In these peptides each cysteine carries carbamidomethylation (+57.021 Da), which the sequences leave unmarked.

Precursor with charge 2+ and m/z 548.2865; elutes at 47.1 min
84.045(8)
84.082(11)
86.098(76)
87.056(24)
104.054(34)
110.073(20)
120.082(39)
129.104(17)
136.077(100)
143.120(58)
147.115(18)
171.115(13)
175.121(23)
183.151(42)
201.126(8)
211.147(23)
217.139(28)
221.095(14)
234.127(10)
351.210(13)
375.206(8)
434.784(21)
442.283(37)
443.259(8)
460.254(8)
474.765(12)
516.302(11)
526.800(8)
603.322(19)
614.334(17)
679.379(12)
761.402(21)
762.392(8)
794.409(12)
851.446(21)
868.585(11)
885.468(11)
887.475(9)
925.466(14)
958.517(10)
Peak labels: [(147.115, "y1"), (351.210, "y3"), (679.379, "y6"), (794.409, "y7"), (925.466, "y8"), (171.115, "b2"), (129.104, "y1-H2O"), (143.120, "a2"), (375.206, "int VQF"), (84.045, "Q-NH3 immonium"), (84.082, "K-NH3 immonium"), (86.098, "L/I immonium"), (104.054, "M immonium"), (120.082, "F immonium")]
Suggested sequence: GIMDTVQFGK (85%)
PTMs: none
Precursor error: +14.1 ppm
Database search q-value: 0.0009
Protein: MICOS complex subunit MIC27 (APOOL, Q6UXV4)
Organism: Homo sapiens
Measured neutral mass: 1094.558 Da
Termini: one end was not made by the enzyme

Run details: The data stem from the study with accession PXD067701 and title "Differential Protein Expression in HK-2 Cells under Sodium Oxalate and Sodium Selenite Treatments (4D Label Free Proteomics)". Taxon: Homo sapiens. Sample conditions: strain: HK-2; material: cells. Protein digestion was performed with trypsin. Fragmentation was carried out by HCD, with Q Exactive as the instrument.